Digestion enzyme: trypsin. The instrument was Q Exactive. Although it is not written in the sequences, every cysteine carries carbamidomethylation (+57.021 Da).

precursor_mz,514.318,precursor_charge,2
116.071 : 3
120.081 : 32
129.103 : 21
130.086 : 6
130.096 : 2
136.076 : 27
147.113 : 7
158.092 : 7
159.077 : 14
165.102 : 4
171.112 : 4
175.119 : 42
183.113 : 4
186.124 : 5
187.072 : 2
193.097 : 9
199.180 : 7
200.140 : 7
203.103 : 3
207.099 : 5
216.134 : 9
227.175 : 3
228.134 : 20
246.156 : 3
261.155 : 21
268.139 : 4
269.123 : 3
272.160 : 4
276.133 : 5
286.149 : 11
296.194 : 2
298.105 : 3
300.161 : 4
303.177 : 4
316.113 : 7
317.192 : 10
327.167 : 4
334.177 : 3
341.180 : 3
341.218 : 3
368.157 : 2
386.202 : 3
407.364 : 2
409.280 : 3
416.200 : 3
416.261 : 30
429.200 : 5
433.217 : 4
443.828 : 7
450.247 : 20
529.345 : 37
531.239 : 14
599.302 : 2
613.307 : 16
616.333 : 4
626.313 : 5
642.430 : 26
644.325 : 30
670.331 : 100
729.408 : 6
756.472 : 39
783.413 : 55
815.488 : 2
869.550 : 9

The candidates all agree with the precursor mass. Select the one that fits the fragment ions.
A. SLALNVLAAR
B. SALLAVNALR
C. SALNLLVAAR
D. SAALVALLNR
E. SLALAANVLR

Pick C, SALNLLVAAR. Tally of matched b and y ions: 6 for A, 5 for B, 11 for C, 3 for D and 3 for E.

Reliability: very high
Interpreted peaks:
175.12: y1 +R
246.16: y2 +A
317.19: y3 +A
416.26: y4 +V
529.35: y5 +L
642.43: y6 +L
756.47: y7 +N
869.55: y8 +L
159.08: b2 +SA
272.16: b3 +L
386.20: b4 +N
158.09: y1-NH3
341.22: internal LNL
Likely co-fragmented peptide: SKEGEIIIGYFQR (3+), giving b2 216.13, y2 303.18, y3 450.25, b5 531.24, y4 613.31, b6 644.33, y5 670.33, y6 783.41